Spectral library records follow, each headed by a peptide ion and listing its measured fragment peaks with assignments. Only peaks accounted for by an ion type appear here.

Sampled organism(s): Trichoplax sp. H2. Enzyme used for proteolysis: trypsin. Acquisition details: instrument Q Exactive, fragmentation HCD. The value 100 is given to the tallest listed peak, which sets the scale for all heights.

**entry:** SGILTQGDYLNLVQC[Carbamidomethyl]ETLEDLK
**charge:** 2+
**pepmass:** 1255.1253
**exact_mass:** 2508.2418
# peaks
1) 187.144: 10 "int. LT-CO"
2) 197.128: 11 "int. LT-H2O"
3) 212.101: 8 "int. TQ-H2O"
4) 215.138: 12 "int. LT"
5) 228.133: 8 "int. LN"
6) 230.112: 11 "int. TQ"
7) 245.076: 12 "int. ED"
8) 258.143: 100 "b3+"
9) 260.194: 54 "y2+"
10) 371.227: 28 "b4+"
11) 375.221: 30 "y3+"
12) 444.277: 8 "a5+"
13) 454.265: 28 "b5-H2O+"
14) 472.276: 33 "b5+"
15) 504.266: 36 "y4+"
16) 582.323: 16 "b6-H2O+"
17) 617.350: 11 "y5+"
18) 718.393: 16 "y6+"
19) 847.432: 11 "y7+"
20) 917.431: 10 "b9-H2O+"
21) 1007.465: 39 "y8+"
22) 1117.503: 12 "y9-H2O+"
23) 1118.505: 31 "y9-NH3+"
24) 1135.528: 51 "y9+"
25) 1234.590: 42 "y10+"
26) 1246.619: 13 "prec-NH3++"
27) 1275.652: 11 "b12+"
28) 1347.669: 12 "y11+"
29) 1348.682: 14 "y11+ isotope"
30) 1461.706: 63 "y12+"
31) 1574.803: 36 "y13+"
32) 1909.906: 61 "y16+"
Confidence: almost certain, 99%

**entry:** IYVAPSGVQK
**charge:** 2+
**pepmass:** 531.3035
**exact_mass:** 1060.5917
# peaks
1) 84.045: 10 "Q-NH3 immonium"
2) 84.081: 20 "K-NH3 immonium"
3) 86.097: 100 "L/I immonium"
4) 101.072: 2 "Q immonium"
5) 129.102: 31 "y1-H2O+"
6) 130.087: 7 "y1-NH3+"
7) 136.076: 49 "Y immonium"
8) 143.118: 5 "int. VA-CO"
9) 147.113: 13 "y1+"
10) 171.113: 6 "int. VA"
11) 235.144: 5 "int. YV-CO"
12) 249.159: 62 "a2+"
13) 257.161: 2 "y2-H2O+"
14) 258.145: 6 "y2-NH3+"
15) 263.139: 4 "int. YV"
16) 275.171: 5 "y2+"
17) 277.154: 40 "b2+"
18) 308.175: 4 "y6++"
19) 341.182: 2 "int. PSGV"
20) 376.223: 6 "b3+"
21) 615.347: 30 "y6+"
22) 668.376: 2 "y7-H2O+"
23) 686.382: 22 "y7+"
24) 785.451: 22 "y8+"
Confidence: almost certain, 99%